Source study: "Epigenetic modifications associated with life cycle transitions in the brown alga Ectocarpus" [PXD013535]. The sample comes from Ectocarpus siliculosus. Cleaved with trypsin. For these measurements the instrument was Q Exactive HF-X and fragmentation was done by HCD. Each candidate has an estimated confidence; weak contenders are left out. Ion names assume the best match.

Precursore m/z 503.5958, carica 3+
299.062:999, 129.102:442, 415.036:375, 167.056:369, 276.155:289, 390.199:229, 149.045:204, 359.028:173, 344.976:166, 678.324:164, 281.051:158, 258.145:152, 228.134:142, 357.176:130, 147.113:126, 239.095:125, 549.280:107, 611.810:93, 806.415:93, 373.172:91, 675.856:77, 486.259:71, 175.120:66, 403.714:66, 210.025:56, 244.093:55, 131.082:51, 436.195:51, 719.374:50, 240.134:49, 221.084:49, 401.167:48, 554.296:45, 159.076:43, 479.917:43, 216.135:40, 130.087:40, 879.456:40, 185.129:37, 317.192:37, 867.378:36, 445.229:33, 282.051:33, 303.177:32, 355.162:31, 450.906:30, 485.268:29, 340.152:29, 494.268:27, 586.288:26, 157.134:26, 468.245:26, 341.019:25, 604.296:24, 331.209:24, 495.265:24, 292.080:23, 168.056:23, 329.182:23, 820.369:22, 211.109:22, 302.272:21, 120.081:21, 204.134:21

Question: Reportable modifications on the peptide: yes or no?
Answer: Yes. To report: carbamidomethylation on C11.

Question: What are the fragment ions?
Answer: 175.120 y1; 436.195 y3; 549.280 y4; 678.324 y5; 806.415 y6; 403.714 y6^2; 554.296 y9^2; 611.810 y10^2; 675.856 y11^2; 450.906 y11^3; 719.374 y12^2; 479.917 y12^3; 159.076 b2; 604.296 b6; 495.265 y8-NH3^2; 586.288 b6-H2O; 131.082 a2

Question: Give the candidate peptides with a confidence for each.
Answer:
1. ASKDTTVKEIC(+57.02)TR 99%